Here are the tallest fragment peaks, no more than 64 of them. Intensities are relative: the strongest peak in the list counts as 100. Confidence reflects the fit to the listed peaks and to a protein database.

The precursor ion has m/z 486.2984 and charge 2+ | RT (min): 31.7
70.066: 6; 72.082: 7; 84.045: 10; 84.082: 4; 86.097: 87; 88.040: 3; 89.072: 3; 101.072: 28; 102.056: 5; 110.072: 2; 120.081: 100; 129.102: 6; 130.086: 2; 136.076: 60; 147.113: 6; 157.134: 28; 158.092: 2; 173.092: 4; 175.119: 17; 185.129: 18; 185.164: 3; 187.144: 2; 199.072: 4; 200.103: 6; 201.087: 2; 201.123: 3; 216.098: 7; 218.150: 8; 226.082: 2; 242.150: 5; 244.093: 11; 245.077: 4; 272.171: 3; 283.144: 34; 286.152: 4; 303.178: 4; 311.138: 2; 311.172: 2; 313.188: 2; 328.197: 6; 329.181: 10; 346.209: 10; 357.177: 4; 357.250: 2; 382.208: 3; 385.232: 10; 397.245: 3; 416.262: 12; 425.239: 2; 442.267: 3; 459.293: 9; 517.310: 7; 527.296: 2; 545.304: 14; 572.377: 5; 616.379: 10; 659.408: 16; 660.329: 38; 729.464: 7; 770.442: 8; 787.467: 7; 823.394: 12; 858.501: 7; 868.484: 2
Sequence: LAQSLIQAK
Conf.: 99%
Lower-ranked matches: none in contention
Molecular formula: C43H78N12O13; Monoisotopic mass: 970.5811 Da; Backbone bonds with an ion: 8 of 8; Protein: TPR domain protein (MXAN_2435, Q1D9L8); Residues: 132-140; Neutral mass: 970.582 Da; Residues the ladder does not order: none
Peak annotations:
imm. L/I 86.097
a(2) 157.134
imm. Q 101.072
b(2) 185.129
y(6) 659.408
y(3)-NH3 329.181
imm. Q-NH3 84.045
y(7)-H2O(2+) 385.232
y(3) 346.209
y(4) 459.293
y(7)-NH3 770.442
y(2) 218.150
y(7) 787.467
y(8) 858.501
y(1) 147.113
y(1)-H2O 129.102
y(3)-H2O 328.197
y(5) 572.377
imm. K-NH3 84.082
y(2)-NH3 201.123
b(4)-H2O 382.208
y(4)-NH3 442.267
b(3) 313.188
y(1)-NH3 130.086
Probable co-eluting peptide: FYDELQR/2 at m/z 485.74, with y(1) 175.119, y(2) 303.178, b(2) 311.138, y(3) 416.262, y(4) 545.304, y(5) 660.329, y(6) 823.394

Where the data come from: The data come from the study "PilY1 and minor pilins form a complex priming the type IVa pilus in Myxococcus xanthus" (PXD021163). The specimen is from Myxococcus xanthus DK 1622. Recorded for this sample: strain: DK1622 derivative. Proteins were digested with trypsin. The measurements were made on Q Exactive.